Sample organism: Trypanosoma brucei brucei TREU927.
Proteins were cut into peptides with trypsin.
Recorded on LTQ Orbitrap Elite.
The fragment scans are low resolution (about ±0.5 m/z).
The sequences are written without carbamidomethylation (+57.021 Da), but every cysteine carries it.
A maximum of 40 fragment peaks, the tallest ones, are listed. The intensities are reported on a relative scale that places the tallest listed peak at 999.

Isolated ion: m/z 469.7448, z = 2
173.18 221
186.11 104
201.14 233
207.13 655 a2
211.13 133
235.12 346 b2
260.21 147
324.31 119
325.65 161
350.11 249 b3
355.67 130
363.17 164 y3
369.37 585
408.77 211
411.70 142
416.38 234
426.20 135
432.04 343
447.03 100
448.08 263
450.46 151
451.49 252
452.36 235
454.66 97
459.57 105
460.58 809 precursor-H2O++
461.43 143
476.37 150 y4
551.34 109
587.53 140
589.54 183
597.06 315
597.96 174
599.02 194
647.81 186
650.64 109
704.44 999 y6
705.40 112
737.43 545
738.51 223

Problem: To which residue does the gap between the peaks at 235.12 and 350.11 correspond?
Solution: Taking the difference yields 114.99, in agreement with aspartate (D), residue mass 115.03.

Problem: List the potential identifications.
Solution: SFDLIESK 99%

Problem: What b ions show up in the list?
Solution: b2 and b3.